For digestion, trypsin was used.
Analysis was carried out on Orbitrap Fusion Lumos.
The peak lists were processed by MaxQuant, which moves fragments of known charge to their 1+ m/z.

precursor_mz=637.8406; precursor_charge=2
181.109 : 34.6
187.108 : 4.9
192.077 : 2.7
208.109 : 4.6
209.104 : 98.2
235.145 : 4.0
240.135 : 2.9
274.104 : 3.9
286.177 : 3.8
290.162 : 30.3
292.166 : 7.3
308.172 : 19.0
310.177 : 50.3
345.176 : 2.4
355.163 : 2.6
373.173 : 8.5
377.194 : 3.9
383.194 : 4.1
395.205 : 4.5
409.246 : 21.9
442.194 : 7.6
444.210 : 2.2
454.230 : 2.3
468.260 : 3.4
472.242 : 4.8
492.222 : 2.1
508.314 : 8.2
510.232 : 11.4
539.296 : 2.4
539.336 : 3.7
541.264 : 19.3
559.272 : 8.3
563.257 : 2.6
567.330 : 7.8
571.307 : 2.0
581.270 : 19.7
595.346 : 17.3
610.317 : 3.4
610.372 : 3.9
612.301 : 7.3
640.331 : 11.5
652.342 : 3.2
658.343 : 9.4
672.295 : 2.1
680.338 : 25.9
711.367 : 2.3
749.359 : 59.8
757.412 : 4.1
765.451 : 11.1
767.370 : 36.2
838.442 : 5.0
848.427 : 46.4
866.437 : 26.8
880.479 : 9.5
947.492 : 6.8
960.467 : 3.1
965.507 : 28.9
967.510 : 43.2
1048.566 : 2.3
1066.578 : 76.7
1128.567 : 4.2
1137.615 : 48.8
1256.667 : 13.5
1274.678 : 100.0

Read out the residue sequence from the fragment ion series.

The neutral mass is 1273.667 Da for the 2+ precursor at m/z 637.8406.

For the y series, read from the C-terminus and start from water plus a proton (19.018):
y2 310.177: +291.159 = maybe K + Y; order not shown
y3 409.246: +99.069 = V
y4 508.314: +99.068 = V
y5 595.346: +87.032 = S
y7 765.451: +170.105 = maybe A + V, or G + L/I; order not shown
y8 880.479: +115.028 = D
y9 967.510: +87.031 = S
y10 1066.578: +99.068 = V
y11 1137.615: +71.037 = A
Final y -> MH+: 137.06 = H

b-ion ladder, read starting at the N-terminus, from a single proton (1.007):
b2 209.104: +208.097 = maybe A + H; order not shown
b3 308.172: +99.068 = V
b4 395.205: +87.033 = S
b5 510.232: +115.027 = D
b6 581.270: +71.038 = A
b7 680.338: +99.068 = V
b8 767.370: +87.032 = S
b9 866.437: +99.067 = V
b10 965.507: +99.070 = V
b11 1128.567: +163.060 = Y
Difference between MH+ less water and the last b ion: 128.10 = K

So the match is HAVSDAVSVVYK, and its mass works out to 1273.667 Da.

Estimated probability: 99%
Assigned peaks: 1274.68 p, 209.10 b2, 1066.58 y10, 749.36 b8-H2O, 310.18 y2, 1137.62 y11, 848.43 b9-H2O, 967.51 y9, 767.37 b8, 181.11 a2, 290.16 b3-H2O, 965.51 b10, 866.44 b9, 680.34 b7, 409.25 y3, 581.27 b6, 308.17 b3, 595.35 y5, 510.23 b5, 765.45 y7, 880.48 y8, 373.17 internal-AVSD, 508.31 y4, 292.17 y2-H2O, 947.49 b10-H2O, 838.44 a9, 187.11 internal-VS, 395.21 b4, 1128.57 b11, 377.19 b4-H2O, 274.10 internal-SDA, 286.18 internal-VSV, 652.34 a7, 563.26 b6-H2O, 1048.57 y10-H2O, 492.22 b5-H2O